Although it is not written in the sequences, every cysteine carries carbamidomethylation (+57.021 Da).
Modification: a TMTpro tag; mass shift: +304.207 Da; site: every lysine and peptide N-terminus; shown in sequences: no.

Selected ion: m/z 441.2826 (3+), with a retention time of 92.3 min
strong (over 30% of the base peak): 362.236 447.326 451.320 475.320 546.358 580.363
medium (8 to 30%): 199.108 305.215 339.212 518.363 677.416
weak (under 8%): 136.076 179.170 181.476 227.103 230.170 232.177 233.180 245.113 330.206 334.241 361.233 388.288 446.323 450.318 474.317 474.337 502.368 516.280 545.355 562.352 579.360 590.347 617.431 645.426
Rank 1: GIAVPEK
Confidence: 0.95
Other contenders: n/a
Molecular formula: C48[13C]14H106N10[15N]4O16 | Calculated mass: 1320.8262 Da | Mass error: -0.2 ppm | Bond coverage: 6 of 6 | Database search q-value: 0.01 | Protein match: Serine--tRNA ligase, cytoplasmic (Sars1, P26638)
Fragment annotation: 199.108 [internal PE-28]; 227.103 [internal PE]; 305.215 [intact tag]; 330.206 [y3-18(2+)]; 334.241 [a1]; 339.212 [y3(2+)]; 362.236 [b1]; 447.326 [a2]; 451.320 [y1]; 475.320 [b2]; 518.363 [a3]; 546.358 [b3]; 562.352 [y2-18]; 580.363 [y2]; 617.431 [a4]; 645.426 [b4]; 677.416 [y3]

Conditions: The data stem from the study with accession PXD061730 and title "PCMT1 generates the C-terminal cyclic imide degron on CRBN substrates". Species listed for the study: Homo sapiens and Mus musculus. Recorded for this sample: run type: fraction series; material: hippocampus; tmt channels: wild type and Crbn knockout mice (4 each); fraction: 10. Protease: trypsin. The fragmentation method was HCD, and the measurements were made on Orbitrap Eclipse.